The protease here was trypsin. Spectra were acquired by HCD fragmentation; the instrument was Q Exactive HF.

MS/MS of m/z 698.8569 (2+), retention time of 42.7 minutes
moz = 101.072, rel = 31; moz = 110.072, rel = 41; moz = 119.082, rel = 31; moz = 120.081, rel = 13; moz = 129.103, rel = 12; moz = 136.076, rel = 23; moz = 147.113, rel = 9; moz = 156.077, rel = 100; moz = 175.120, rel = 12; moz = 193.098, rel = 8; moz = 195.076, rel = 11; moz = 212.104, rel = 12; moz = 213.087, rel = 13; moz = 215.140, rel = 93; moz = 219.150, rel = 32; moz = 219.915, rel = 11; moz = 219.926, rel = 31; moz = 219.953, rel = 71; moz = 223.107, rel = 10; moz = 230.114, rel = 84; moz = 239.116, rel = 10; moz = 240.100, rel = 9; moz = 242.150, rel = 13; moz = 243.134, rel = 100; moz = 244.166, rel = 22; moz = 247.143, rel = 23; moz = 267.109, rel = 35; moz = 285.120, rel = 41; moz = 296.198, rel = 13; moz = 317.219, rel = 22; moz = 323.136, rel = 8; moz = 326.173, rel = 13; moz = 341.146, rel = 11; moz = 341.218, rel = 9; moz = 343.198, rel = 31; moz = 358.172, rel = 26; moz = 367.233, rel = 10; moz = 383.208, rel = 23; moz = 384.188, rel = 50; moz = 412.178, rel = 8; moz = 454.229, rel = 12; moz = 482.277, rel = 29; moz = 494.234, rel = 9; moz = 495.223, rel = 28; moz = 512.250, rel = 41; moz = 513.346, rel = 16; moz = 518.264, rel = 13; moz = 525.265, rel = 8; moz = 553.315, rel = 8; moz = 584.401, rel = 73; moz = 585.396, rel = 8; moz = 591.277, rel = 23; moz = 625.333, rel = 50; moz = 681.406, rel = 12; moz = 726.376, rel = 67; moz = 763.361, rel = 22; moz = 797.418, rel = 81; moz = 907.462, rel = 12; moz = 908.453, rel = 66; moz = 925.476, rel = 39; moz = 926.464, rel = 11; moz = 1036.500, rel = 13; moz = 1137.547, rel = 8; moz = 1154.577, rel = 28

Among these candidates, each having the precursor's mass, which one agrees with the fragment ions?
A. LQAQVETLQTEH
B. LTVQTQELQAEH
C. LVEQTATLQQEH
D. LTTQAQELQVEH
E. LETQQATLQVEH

E, sequence LETQQATLQVEH. Per candidate, the matched b and y ions number 3 for A, 3 for B, 2 for C, 6 for D and 10 for E.

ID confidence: 0.99
Identified fragments:
156.077: y1
285.120: y2
384.188: y3
512.250: y4
625.333: y5
726.376: y6
797.418: y7
925.476: y8
1154.577: y10
243.134: b2
267.109: y2-H2O
494.234: y4-H2O
495.223: y4-NH3
907.462: y8-H2O
908.453: y8-NH3
1036.500: y9-NH3
518.264: y9-H2O^2
1137.547: y10-NH3
326.173: b3-H2O
454.229: b4-H2O
215.140: a2
212.104: TQ-H2O internal
230.114: TQ internal
242.150: LQ internal
341.218: LQV internal
343.198: TLQ internal
358.172: TQQ internal
101.072: immonium Q
110.072: immonium H